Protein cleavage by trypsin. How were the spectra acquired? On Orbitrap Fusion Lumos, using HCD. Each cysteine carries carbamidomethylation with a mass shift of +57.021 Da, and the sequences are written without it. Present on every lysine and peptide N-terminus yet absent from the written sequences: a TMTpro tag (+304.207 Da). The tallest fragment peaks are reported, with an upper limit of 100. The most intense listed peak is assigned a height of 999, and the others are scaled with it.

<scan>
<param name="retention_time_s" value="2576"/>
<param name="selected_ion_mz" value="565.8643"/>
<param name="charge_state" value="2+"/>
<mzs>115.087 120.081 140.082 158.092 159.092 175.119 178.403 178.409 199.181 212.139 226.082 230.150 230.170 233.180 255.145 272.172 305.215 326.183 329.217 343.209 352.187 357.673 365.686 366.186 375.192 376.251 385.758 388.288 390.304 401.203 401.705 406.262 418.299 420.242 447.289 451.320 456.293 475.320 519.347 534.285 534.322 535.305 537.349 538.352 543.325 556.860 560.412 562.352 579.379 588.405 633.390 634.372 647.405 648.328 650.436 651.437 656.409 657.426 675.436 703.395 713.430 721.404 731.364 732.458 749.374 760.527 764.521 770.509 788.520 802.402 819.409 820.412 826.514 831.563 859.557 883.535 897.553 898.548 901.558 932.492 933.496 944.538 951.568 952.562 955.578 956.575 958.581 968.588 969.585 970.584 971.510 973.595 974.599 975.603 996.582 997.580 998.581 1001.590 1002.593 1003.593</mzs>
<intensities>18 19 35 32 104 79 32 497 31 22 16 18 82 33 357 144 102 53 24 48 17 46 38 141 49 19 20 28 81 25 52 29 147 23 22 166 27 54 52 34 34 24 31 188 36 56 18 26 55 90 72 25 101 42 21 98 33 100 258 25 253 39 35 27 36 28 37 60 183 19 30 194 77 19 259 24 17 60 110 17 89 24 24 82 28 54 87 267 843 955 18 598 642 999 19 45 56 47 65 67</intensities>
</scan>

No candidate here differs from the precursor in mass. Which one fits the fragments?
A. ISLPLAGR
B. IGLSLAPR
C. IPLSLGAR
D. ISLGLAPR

Answer B: IGLSLAPR.

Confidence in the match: 99%
Peak annotations: 158.092 y1-NH3+ | 175.119 y1+ | 255.145 y2-NH3+ | 272.172 y2+ | 305.215 cleaved tag | 326.183 y3-NH3+ | 343.209 y3+ | 390.304 a1+ | 418.299 b1+ | 456.293 y4+ | 475.320 b2+ | 543.325 y5+ | 556.860 prec-H2O++ | 560.412 a3+ | 588.405 b3+ | 656.409 y6+ | 657.426 b4-H2O+ | 675.436 b4+ | 713.430 y7+ | 760.527 a5+ | 770.509 b5-H2O+ | 788.520 b5+ | 831.563 a6+ | 859.557 b6+